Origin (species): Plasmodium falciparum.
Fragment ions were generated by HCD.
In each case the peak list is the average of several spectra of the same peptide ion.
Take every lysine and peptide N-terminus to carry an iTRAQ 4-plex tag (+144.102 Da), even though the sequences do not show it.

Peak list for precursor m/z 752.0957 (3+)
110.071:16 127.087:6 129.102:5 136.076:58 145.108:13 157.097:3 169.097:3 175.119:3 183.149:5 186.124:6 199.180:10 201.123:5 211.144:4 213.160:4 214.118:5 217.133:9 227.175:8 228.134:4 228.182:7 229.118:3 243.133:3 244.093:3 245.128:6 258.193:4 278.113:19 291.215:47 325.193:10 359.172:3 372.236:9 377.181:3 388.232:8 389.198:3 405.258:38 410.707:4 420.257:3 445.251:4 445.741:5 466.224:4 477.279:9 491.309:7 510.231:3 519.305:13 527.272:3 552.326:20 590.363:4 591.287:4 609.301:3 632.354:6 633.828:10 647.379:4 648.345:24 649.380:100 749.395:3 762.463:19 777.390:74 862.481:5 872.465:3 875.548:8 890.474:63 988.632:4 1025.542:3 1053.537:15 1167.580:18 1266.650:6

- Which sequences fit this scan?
  INFEELYNVIILPFNK
Conf.: 99%

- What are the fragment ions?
  291.215 y1 +K, 405.258 y2 +N, 552.326 y3 +F, 649.380 y4 +P, 325.193 y4^2+, 762.463 y5 +L, 875.548 y6 +I, 988.632 y7 +I, 258.193 b1 +I, 372.236 b2 +N, 519.305 b3 +F, 648.345 b4 +E, 777.390 b5 +E, 890.474 b6 +L, 1053.537 b7 +Y, 1167.580 b8 +N, 1266.650 b9 +V, 388.232 y2-17, 632.354 y4-17, 872.465 b6-18, 491.309 a3, 749.395 a5, 862.481 a6, 1025.542 a7, 183.149 internal-LP-28, 186.124 internal-NV-28, 199.180 internal-II-28, 211.144 internal-LP, 213.160 internal-VI, 214.118 internal-NV, 217.133 internal-PF-28, 227.175 internal-II, 243.133 internal-EL, 245.128 internal-PF, 278.113 internal-YN, 359.172 internal-PFN, 377.181 internal-YNV, 136.076 imm. Y, 145.108 intact tag

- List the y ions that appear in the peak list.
  y1, y2, y3, y4, y5, y6 and y7.

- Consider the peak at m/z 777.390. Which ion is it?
  m/z 777.390 is due to b5, that is, the first 5 residues (INFEE), charge 1+.

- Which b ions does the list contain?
  b1, b2, b3, b4, b5, b6, b7, b8 and b9.